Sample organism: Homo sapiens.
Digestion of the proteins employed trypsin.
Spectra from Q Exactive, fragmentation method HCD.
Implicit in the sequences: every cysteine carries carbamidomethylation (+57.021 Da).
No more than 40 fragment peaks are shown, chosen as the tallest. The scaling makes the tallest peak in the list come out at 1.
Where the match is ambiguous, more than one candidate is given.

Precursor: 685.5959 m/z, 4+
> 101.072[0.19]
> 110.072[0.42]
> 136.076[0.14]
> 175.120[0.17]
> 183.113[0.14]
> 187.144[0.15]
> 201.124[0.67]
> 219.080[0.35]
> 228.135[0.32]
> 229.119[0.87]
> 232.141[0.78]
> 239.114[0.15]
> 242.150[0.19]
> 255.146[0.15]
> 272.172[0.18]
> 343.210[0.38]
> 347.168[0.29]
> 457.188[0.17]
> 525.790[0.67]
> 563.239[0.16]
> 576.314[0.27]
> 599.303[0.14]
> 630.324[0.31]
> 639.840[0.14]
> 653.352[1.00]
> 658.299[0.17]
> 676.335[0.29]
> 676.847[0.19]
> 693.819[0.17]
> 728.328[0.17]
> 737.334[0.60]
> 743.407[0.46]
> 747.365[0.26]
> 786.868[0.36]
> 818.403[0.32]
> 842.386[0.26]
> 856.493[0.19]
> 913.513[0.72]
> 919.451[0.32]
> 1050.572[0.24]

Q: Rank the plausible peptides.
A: {"VELQEK[GG]VVQVSAGDSHTAALTDDGR": "99%"}

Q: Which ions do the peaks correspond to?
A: imm Q = 101.072; imm H = 110.072; y1+ = 175.120; a2+ = 201.124; int(VQ) = 228.135; b2+ = 229.119; y2+ = 232.141; int(HT) = 239.114; int(LQ) = 242.150; y3+ = 347.168; y5+ = 563.239; b5+ = 599.303; y13++ = 658.299; y14++ = 693.819; y15-H2O++ = 728.328; y15++ = 737.334; y7+ = 747.365; y16++ = 786.868; y8+ = 818.403; y17-NH3++ = 842.386; y9+ = 919.451